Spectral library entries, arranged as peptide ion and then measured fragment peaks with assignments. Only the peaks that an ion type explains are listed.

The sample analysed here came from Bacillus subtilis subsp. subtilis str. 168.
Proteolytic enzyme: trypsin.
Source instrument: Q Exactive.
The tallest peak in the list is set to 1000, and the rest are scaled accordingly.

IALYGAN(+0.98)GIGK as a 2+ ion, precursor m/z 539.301
[136.076,232] immonium Y, [157.133,756] a2, [185.129,1000] b2, [204.134,215] y2,
[374.241,272] y4, [489.268,280] y5, [617.323,438] y7, [780.386,286] y8
Probability correct: 0.99

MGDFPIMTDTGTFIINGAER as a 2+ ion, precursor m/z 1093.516
[104.054,120] immonium M, [175.120,122] y1, [183.150,655] int. PI-CO, [211.145,468] int. PI,
[304.096,1000] b3, [546.267,137] y5, [659.352,340] y6, [1077.566,379] y10,
[1178.615,277] y11, [1293.647,541] y12, [1394.686,554] y13, [1638.816,202] y15,
[1735.872,686] y16
Probability correct: 0.99

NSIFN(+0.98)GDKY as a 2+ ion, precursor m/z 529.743
[120.081,877] immonium F, [136.076,487] immonium Y, [173.129,364] int. SI-CO, [174.087,644] a2,
[184.072,371] b2-H2O, [201.124,361] int. SI, [202.082,1000] b2, [244.130,292] int. DK,
[288.081,234] int. N(+0.98)GD, [297.156,575] b3-H2O, [298.138,162] b3-NH3, [310.176,425] y2,
[315.166,483] b3, [435.152,212] int. FN(+0.98)GD, [482.226,227] y4, [597.252,787] y5,
[744.321,838] y6, [857.410,165] y7
Probability correct: 0.99